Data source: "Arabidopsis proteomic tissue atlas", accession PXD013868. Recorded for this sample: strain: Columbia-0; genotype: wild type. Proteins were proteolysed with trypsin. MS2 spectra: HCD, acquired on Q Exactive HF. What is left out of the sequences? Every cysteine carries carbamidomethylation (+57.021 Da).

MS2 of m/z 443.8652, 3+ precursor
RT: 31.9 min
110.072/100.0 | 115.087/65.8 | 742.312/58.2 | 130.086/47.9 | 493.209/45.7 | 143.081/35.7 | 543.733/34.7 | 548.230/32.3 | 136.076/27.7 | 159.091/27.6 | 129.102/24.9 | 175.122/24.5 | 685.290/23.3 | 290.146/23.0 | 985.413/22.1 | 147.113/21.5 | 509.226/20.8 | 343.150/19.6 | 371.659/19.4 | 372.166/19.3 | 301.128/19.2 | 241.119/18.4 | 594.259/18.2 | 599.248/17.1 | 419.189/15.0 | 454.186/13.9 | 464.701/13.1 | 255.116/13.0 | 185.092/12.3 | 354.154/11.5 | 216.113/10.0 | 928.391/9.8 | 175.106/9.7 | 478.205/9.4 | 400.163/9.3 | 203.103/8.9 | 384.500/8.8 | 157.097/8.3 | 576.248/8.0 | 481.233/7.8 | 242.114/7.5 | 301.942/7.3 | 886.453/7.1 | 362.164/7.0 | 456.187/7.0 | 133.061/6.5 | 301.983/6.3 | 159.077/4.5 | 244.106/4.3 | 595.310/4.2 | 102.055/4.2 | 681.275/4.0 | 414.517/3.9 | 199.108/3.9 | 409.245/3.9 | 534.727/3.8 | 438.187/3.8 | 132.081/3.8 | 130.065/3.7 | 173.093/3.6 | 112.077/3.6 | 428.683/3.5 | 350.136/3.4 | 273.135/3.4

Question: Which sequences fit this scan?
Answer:
1) AATTGWGHEEDR, probability 0.99

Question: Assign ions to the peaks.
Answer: 175.12 -> y(1) +R; 290.15 -> y(2) +D; 419.19 -> y(3) +E; 548.23 -> y(4) +E; 685.29 -> y(5) +H; 343.15 -> y(5)^2; 742.31 -> y(6) +G; 371.66 -> y(6)^2; 928.39 -> y(7) +W; 464.70 -> y(7)^2; 985.41 -> y(8) +G; 493.21 -> y(8)^2; 543.73 -> y(9)^2 +T; 594.26 -> y(10)^2 +T; 143.08 -> b(2) +AA; 456.19 -> y(7)-NH3^2; 534.73 -> y(9)-H2O^2; 115.09 -> a(2); 438.19 -> parent-NH3^3; 159.08 -> internal-TG; 173.09 -> internal-AT; 175.11 -> internal-TT-CO; 185.09 -> internal-TT-H2O; 203.10 -> internal-TT; 216.11 -> internal-GW-CO; 244.11 -> internal-GW; 301.13 -> internal-GWG; 102.06 -> imm. E; 110.07 -> imm. H; 159.09 -> imm. W

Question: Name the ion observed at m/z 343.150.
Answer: Assignment for m/z 343.150: y(5)^2, i.e. the last 5 residues (HEEDR), charge 2+.

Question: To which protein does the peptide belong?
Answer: Zinc finger CCCH domain-containing protein 42 (At3g47120, Q9SD61), residues 209 to 220 (not unique: other genes encoding it, 1).